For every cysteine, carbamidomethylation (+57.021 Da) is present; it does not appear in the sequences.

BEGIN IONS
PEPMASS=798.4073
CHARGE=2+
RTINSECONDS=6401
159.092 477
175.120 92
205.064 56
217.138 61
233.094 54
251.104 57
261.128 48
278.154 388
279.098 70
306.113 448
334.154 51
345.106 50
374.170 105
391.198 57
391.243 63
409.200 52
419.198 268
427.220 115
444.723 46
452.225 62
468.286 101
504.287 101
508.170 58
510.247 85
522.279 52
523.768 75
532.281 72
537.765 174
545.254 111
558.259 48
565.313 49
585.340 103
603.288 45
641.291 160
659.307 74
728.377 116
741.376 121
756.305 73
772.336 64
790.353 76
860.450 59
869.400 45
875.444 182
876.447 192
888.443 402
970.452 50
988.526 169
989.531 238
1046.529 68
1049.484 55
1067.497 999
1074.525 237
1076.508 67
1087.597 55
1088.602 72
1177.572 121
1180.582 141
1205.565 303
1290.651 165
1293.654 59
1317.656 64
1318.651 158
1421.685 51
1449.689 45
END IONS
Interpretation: CLRDPVFWMIMK (90%)
Mods: only the fixed ones
Molecular formula: C73H114N18O16S3
Share of listed intensity explained: 37%
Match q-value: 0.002
Observed mass: 1594.800 Da
Peptide ends: one end was not made by the enzyme
Peak annotations: y2 278.15, y3 391.24, y4 522.28, b4 545.25, b6 741.38, b7 888.44, b7(2+) 444.72, b8 1074.53, b8(2+) 537.77, b9 1205.57, b9(2+) 603.29, b10 1318.65, b11 1449.69, y2-NH3 261.13, a7 860.45, a8 1046.53, a9 1177.57, a10 1290.65, Imm-W 159.09

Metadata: The sample was obtained from Bombyx mori. Conditions of this sample: material: whole animal; time: pupa, day 3 post-pupation; stage: pupa. Protein cleavage by trypsin. Data were collected with HCD fragmentation on Orbitrap Exploris 480.